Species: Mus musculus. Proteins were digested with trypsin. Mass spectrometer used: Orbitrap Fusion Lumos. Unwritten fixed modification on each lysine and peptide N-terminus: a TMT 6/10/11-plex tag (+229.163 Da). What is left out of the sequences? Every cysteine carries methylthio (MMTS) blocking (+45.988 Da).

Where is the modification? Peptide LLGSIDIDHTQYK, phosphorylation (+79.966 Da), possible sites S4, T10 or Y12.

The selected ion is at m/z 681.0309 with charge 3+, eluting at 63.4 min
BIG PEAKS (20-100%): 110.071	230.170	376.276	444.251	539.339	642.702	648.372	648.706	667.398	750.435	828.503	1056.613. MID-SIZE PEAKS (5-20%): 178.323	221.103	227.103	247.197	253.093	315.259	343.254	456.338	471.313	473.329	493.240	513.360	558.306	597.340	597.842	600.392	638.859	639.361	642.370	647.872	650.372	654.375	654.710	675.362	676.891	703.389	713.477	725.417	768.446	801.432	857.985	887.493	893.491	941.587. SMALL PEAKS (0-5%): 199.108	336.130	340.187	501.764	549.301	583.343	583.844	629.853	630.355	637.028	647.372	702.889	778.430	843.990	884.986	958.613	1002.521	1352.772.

Modification at T10 explains y2 at 539.339 and y3 at 667.398; modification at Y12 does not. The site that agrees with b4 at 600.392, b6 at 828.503 and b8 at 1056.613 is T10 and not S4. Answer: T10 (LLGSIDIDHT(+79.97)QYK).

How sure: 0.99
Ions assigned:
mz,ion
376.276,y1
539.339,y2
667.398,y3
493.240,y5(2+)
343.254,b1
456.338,b2
513.360,b3
600.392,b4
713.477,b5
828.503,b6
941.587,b7
1056.613,b8
597.340,b9(2+)
650.372,y3-17
750.435,y4-98
887.493,y5-98
444.251,y5-98(2+)
1002.521,y6-98
501.764,y6-98(2+)
558.306,y7-98(2+)
638.859,b10-98(2+)
702.889,b11-98(2+)
315.259,a1
648.372,parent-98(3+)
675.362,parent-17(3+)
253.093,internal DH
110.071,immonium H
230.170,intact tag
597.842,b9(2+) iso1
639.361,b10-98(2+) iso1
703.389,b11-98(2+) iso1